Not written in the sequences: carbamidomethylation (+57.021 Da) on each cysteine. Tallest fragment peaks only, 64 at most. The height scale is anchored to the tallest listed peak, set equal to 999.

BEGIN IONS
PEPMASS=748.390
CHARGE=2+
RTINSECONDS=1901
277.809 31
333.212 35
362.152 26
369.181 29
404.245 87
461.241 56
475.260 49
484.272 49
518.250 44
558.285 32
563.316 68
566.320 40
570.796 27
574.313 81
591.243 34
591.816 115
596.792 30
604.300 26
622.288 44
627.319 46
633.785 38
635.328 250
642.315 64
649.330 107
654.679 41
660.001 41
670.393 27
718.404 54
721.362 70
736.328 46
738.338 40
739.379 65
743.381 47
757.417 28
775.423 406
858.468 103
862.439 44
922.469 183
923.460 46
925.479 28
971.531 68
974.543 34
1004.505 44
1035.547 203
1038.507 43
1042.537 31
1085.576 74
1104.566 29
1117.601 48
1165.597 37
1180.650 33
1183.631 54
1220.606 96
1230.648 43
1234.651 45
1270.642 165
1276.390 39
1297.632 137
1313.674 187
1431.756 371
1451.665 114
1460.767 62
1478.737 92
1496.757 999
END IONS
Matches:
- VVDFLM[Oxidation]GGVSAAVSK (confidence 99%)
Modifications: oxidation on M6; Calculated mass: 1494.7752 Da; Intensity explained: 31%; Cleavages seen: 8 of 14; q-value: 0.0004; Peptide ends: one end was not made by the enzyme
Interpreted peaks:
333.212,y3
404.245,y4
718.404,y8
775.423,y9
922.469,y10
1035.547,y11
591.816,y12++
1297.632,y13
649.330,y13++
461.241,b4
574.313,b5
721.362,b6
757.417,y9-H2O
858.468,y10-CH4SO
1165.597,y12-NH3
739.379,prec-H2O++

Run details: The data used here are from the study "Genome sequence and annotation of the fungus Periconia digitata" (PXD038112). The sample was prepared from Periconia digitata. Recorded for this sample: strain: Y3 (CNCM I-4278); material: mycelium. The enzyme used for digestion was trypsin. These spectra were measured on timsTOF Pro.